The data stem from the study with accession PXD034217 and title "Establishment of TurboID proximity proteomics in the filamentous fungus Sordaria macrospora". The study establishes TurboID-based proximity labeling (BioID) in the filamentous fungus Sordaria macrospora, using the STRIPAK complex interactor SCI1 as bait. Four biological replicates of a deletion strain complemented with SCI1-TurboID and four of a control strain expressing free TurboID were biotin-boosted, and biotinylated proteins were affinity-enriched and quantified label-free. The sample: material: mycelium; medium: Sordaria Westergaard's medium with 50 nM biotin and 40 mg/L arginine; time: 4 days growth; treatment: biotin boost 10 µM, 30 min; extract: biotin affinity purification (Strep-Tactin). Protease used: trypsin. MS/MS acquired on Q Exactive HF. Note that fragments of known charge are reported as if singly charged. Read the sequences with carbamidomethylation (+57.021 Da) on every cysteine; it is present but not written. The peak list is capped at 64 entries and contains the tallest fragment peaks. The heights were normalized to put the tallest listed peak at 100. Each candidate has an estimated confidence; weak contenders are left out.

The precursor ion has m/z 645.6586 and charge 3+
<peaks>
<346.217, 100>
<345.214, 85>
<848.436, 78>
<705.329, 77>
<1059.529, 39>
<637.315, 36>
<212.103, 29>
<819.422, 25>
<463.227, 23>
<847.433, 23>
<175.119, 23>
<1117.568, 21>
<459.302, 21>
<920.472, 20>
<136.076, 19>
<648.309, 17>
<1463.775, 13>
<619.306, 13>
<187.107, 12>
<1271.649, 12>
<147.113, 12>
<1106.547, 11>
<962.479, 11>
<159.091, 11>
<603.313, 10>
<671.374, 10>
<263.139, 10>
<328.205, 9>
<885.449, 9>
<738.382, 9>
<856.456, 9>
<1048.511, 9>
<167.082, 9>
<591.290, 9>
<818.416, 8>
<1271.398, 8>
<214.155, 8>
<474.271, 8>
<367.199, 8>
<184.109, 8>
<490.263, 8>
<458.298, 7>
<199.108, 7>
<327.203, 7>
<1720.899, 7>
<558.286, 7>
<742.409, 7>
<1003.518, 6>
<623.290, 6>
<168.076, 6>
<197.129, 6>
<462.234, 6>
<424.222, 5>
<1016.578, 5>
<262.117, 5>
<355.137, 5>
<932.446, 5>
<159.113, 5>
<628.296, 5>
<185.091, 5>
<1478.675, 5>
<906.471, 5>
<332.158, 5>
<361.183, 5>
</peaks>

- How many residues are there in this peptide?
  21 amino acid residues.

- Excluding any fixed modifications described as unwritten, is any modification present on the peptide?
  No modification to report.

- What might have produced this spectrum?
  KDGSLGLAGGFNIGGQGGSSR 0.99

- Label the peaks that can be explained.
  175.119 y1; 463.227 y5; 591.290 y6; 648.309 y7; 705.329 y8; 818.416 y9; 558.286 b6; 671.374 b7; 742.409 b8; 856.456 b10; 1003.518 b11; 1117.568 b12; 332.158 y3-NH3; 262.117 int. GGF

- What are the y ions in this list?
  y1, y5, y6, y7, y8 and y9.

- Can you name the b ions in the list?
  b6, b7, b8, b10, b11 and b12.

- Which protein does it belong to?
  Uncharacterized protein (SMACR_04661, A0A8S8ZUF6), residues 104 to 124.